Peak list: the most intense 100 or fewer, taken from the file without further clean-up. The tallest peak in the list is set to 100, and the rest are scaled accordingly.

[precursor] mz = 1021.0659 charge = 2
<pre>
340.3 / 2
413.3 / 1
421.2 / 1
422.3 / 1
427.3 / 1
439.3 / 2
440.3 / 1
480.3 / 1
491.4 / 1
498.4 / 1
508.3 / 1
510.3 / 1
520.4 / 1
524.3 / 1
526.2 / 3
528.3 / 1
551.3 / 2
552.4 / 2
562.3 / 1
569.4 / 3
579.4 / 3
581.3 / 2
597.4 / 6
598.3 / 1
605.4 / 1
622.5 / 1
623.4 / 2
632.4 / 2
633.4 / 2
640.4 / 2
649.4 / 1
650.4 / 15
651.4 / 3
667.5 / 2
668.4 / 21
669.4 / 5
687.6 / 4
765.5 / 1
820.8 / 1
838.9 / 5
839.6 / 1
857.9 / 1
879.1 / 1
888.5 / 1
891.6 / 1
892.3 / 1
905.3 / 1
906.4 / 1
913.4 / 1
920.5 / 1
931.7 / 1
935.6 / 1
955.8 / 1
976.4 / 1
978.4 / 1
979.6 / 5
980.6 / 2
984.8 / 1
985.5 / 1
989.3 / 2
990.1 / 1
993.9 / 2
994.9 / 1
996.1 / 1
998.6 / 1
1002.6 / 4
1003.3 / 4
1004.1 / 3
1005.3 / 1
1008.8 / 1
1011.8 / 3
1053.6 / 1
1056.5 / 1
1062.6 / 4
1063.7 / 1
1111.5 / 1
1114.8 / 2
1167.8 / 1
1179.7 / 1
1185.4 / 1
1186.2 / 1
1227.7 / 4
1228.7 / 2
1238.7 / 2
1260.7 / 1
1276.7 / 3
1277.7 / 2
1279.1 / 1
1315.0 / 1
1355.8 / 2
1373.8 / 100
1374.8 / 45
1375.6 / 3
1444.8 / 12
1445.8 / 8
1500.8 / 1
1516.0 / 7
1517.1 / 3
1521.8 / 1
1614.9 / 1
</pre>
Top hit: SPLEVAAPPSLGSSVEFLIK
ID confidence: fairly confident, 90%
Could also be: none
PTMs: none
Chemical formula: C94H153N21O29
Monoisotopic mass: 2040.1143 Da
Mass error: +1.4 ppm
Matched intensity: 67%
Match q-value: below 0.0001
Neutral mass: 2040.117 Da
Residues the ladder does not order: S1-V5, P9-L11, G12-K20
Peaks accounted for:
* 979.6 = y9
* 1276.7 = y12
* 1373.8 = y13
* 687.6 = y13 2+
* 1444.8 = y14
* 1516.0 = y15
* 597.4 = b6
* 668.4 = b7
* 1062.6 = b11
* 579.4 = b6-H2O
* 650.4 = b7-H2O
* 569.4 = a6
* 598.3 = b6 isotope
* 669.4 = b7 isotope
* 980.6 = y9 isotope
* 1063.7 = b11 isotope
* 1277.7 = y12 isotope
* 1374.8 = y13 isotope
* 1445.8 = y14 isotope
* 1517.1 = y15 isotope

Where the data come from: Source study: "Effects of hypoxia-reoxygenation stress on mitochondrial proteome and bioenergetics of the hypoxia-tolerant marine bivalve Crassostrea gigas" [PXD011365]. In terms of species, the sample is from Magallana gigas. Recorded for this sample: material: gill mitochondria; extract: phosphoprotein-enriched mitochondrial proteins. Cleaved with trypsin. Expect fragment mass errors of up to 0.5 m/z.